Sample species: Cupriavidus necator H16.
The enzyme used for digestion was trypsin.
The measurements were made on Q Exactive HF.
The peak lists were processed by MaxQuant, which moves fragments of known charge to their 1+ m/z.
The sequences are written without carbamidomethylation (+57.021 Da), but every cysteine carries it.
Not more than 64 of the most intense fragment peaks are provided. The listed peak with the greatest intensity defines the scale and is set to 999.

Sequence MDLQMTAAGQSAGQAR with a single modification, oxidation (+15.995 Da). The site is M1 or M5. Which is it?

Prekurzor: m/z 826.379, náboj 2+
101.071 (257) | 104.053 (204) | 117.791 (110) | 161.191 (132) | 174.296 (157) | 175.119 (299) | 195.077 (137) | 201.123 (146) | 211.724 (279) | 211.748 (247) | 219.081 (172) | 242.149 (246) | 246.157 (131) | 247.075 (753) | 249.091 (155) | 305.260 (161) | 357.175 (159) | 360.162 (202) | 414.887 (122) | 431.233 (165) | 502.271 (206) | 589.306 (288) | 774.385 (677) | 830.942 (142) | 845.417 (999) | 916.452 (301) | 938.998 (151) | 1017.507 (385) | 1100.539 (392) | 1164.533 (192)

The modification is assigned to M5: MDLQM[Oxidation]TAAGQSAGQAR. b2 at 247.075, b3 at 360.162 and y12 at 1164.533 can be matched with the modification on M5, but not with it on M1.

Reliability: confident
Assignments: 175.119 y1 | 246.157 y2 | 431.233 y4 | 502.271 y5 | 589.306 y6 | 774.385 y8 | 845.417 y9 | 916.452 y10 | 1017.507 y11 | 1164.533 y12 | 247.075 b2 | 360.162 b3 | 1100.539 y12-CH4SO | 219.081 a2 | 242.149 int(LQ) | 249.091 int(M[Oxidation]T) | 357.175 int(DLQ) | 101.071 Imm-Q | 104.053 Imm-M